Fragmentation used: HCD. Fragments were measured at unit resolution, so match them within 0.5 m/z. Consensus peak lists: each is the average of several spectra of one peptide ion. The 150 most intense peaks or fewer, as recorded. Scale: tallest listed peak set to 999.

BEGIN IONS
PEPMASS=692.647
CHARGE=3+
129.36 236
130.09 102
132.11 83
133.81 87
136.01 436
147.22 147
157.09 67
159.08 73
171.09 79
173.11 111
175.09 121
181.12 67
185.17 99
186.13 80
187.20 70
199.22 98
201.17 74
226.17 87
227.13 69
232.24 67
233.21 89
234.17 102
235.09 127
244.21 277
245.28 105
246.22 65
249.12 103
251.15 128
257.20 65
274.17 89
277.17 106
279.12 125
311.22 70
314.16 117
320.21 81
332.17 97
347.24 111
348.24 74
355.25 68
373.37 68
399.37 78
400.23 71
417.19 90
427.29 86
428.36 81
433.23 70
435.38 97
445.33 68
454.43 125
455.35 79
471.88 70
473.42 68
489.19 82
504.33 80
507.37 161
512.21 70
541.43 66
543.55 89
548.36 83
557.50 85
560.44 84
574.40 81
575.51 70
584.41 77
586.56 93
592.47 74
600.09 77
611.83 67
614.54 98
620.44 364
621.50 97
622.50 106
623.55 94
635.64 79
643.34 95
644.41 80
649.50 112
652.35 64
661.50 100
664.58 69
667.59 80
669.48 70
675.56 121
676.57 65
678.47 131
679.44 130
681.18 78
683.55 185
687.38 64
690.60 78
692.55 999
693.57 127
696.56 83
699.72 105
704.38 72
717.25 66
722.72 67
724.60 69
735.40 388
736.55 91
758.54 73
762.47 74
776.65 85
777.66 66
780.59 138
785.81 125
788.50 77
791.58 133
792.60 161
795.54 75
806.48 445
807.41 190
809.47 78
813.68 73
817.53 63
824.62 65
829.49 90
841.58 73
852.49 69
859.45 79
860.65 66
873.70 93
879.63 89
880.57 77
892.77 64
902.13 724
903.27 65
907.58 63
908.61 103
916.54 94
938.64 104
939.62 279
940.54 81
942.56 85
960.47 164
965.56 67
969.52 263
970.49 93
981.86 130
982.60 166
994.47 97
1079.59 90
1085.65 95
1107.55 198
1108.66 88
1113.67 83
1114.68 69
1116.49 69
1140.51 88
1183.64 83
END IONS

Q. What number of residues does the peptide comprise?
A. 18 residues in total.

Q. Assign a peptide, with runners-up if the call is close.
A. LC(+57.02)GADRDATFYADLC(+57.02)TAR
Conf.: 0.99

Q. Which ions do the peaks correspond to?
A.
mz,ion
175.09,y1
347.24,y3
507.37,y4
620.44,y5
735.40,y6
806.48,y7
969.52,y8
1116.49,y9
780.59,y13 2+
873.70,y15 2+
902.13,y16 2+
274.17,b2
859.45,b8
960.47,b9
1107.55,b10
136.01,imm(Y)
621.50,y5 isotope
736.55,y6 isotope
807.41,y7 isotope
970.49,y8 isotope
1108.66,b10 isotope